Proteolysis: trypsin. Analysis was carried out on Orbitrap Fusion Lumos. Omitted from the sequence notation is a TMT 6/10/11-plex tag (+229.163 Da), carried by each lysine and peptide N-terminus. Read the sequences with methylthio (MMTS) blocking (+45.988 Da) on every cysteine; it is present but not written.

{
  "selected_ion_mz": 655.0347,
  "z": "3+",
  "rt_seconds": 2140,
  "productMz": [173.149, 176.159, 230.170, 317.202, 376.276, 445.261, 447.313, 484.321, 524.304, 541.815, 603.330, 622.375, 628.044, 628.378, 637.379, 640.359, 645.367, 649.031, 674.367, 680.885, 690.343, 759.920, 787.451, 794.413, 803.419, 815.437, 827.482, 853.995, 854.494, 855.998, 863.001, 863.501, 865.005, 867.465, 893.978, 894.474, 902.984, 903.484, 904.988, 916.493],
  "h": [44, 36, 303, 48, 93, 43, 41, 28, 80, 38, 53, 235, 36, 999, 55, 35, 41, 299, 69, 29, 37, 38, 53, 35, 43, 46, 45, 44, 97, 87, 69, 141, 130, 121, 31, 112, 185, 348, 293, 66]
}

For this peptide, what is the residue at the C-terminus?
Lysine (K)

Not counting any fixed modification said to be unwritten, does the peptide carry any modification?
Yes, the following: phosphorylation on Y9.

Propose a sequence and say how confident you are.
SQGTALEKY[Phospho]AK (99%)

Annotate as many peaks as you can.
628.378 is b8-H2O^2; 230.170 is tag ion; 649.031 is prec-H2O^3; 622.375 is prec-H3PO4^3; 376.276 is y1; 524.304 is y4^2; 674.367 is b5; 916.493 is b7; 637.379 is b8^2; 603.330 is b4; 787.451 is b6; 317.202 is b1; 815.437 is y10-NH3^2; 445.261 is b2; 645.367 is y6^2; 447.313 is y2; 759.920 is y9^2; 690.343 is y3; 794.413 is b10^2; 680.885 is y7^2

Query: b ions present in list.
b1, b2, b4, b5, b6, b7, b8 and b10.

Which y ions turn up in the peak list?
y1, y2, y3, y4, y6, y7 and y9.

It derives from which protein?
Malate dehydrogenase, cytoplasmic (Mdh1, P14152), residues 111 to 121.